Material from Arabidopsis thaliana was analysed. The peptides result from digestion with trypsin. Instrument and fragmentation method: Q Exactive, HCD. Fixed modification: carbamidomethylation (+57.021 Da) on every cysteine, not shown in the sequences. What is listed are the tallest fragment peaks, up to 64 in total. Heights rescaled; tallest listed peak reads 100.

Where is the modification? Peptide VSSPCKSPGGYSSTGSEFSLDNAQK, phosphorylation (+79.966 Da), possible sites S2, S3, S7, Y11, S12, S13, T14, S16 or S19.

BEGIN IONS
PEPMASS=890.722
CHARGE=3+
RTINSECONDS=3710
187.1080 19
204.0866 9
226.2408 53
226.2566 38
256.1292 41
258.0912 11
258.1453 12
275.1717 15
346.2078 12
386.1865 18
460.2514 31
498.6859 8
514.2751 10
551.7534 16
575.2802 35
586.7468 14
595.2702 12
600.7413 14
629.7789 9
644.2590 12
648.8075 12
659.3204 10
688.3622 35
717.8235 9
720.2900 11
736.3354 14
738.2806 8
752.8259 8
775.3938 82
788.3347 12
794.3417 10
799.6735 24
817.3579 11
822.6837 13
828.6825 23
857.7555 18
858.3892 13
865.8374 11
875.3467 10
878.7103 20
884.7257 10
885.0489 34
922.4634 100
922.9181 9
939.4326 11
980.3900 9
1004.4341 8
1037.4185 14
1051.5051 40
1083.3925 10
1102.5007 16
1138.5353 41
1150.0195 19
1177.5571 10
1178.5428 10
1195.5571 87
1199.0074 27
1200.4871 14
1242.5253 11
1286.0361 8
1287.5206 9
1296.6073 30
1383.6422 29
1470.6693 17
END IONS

The site that agrees with b(6) at 659.3204 and y(22)^2 at 1199.0074 is S7 and not S3. The ions y(18)^2 at 922.9181, b(9) at 980.3900 and b(10) at 1037.4185 fit S7 and not Y11. The modification must be on S7, not on S2, to fit b(2) at 187.1080, y(22)^2 at 1199.0074 and y(23)^2 at 1242.5253. The site is S7: VSSPCKS[Phospho]PGGYSSTGSEFSLDNAQK.

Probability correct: 99%
Labelled peaks:
mz,ion
922.4634,y(8)
1195.5571,y(11)
775.3938,y(7)
256.1292,b(3)-H2O
1138.5353,y(10)
1051.5051,y(9)
688.3622,y(6)
575.2802,y(5)
885.0489,parent-NH3^3
460.2514,y(4)
1296.6073,y(12)
1383.6422,y(13)
1199.0074,y(22)^2
799.6735,y(22)^3
828.6825,y(23)^3
1150.0195,y(22)-H3PO4^2
187.1080,b(2)
386.1865,int(PCK)
1470.6693,y(14)
551.7534,b(11)-H3PO4^2
1102.5007,b(11)-H3PO4
275.1717,y(2)
1200.4871,b(11)
1037.4185,b(10)
600.7413,b(11)^2
258.1453,y(2)-NH3
644.2590,b(12)^2
346.2078,y(3)
648.8075,y(12)^2
595.2702,b(12)-H3PO4^2
1242.5253,y(23)^2
939.4326,b(10)-H3PO4
865.8374,b(17)-H2O^2
258.0912,int(PC)
659.3204,b(6)
1178.5428,y(11)-NH3
1177.5571,y(11)-H2O
1287.5206,b(12)
717.8235,b(15)-H3PO4^2
922.9181,y(18)^2
980.3900,b(9)
1286.0361,y(24)^2